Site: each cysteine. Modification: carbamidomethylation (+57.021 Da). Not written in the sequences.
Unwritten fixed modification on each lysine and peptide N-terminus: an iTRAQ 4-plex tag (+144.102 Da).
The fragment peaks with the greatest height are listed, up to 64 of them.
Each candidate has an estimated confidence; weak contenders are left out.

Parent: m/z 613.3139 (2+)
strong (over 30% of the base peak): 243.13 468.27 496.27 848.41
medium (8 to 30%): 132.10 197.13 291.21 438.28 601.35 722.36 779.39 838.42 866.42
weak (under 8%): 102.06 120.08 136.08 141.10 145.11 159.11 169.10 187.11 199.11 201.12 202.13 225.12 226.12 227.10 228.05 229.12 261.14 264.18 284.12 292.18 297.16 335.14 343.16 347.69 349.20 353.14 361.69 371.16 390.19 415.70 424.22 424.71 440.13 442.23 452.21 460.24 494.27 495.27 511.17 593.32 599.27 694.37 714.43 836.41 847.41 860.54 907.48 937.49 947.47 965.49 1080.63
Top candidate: FGFPEGSVEL
Confidence in the match: 99%
Modifications: only the fixed ones | Molecular formula: C55[13C]3H84N11[15N]O17 | Calculated monoisotopic mass: 1224.6148 Da | Share of listed intensity explained: 76% | Bond coverage: 9 of 9 | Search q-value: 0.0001 | Source protein: Small ribosomal subunit protein uS3 (Rps3, P62908) | Location: 77-86 | Species: Mus musculus
Fragment matches:
ion	m/z
E immonium	102.06
F immonium	120.08
y1	132.10
cleaved tag	145.11
int(SV-CO)	159.11
int(SV-H2O)	169.10
int(SV)	187.11
int(PE-CO)	199.11
int(VE-CO)	201.12
int(PE)	227.10
int(VE)	229.12
y2-H2O	243.13
y2	261.14
a1	264.18
int(PEG)	284.12
b1	292.18
b2	349.20
int(PEGS)	371.16
a3	468.27
b3	496.27
b4	593.32
int(PEGSVE)	599.27
a5	694.37
b5	722.36
b6	779.39
a7	838.42
b7-H2O	848.41
b7	866.42
a8	937.49
b8-H2O	947.47
b8	965.49

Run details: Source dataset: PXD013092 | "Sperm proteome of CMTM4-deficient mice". The sample material stems from Mus musculus. Experimental condition: material: sperm; itraq mix: Cmtm4 knockout and wild type. The peptides come from proteins digested with trypsin. The peptides were measured on Q Exactive.